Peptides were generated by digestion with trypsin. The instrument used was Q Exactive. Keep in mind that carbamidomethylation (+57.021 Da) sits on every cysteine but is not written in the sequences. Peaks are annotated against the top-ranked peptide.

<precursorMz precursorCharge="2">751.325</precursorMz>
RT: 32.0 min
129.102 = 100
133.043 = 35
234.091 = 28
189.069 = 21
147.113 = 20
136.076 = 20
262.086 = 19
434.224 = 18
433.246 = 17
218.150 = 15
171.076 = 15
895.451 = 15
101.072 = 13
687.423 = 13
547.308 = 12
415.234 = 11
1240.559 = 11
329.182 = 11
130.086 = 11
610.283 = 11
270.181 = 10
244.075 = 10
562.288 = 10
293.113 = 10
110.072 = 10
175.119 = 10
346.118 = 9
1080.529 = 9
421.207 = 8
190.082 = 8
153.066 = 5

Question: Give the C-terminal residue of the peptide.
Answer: K, lysine.

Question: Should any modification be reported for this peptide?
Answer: No, none.

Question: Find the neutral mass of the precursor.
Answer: 1500.635 Da, the result of (m/z minus 1.00728) times 2.

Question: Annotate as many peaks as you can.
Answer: 147.113 [y1 +K] | 218.150 [y2 +A] | 434.224 [y4 +SE] | 547.308 [y5 +L] | 895.451 [y8 +GYQ] | 1080.529 [y10 +GQ] | 1240.559 [y11 +C] | 262.086 [b2 +CT] | 129.102 [y1-18] | 130.086 [y1-17] | 329.182 [y3-18] | 244.075 [b2-18] | 133.043 [a1] | 234.091 [a2] | 346.118 [int(CGQ)] | 101.072 [Q immonium] | 136.076 [Y immonium]

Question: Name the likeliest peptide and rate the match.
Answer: CTCGQGYQLSEAK - 0.99

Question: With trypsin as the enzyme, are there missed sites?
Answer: Missed cleavages: none.

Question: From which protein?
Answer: Latent-transforming growth factor beta-binding protein 1 (LTBP1, F6W6E8), residues 1099 to 1111.

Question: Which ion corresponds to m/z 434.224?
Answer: The peak at m/z 434.224 is y4: the last 4 residues (SEAK), charge 1+.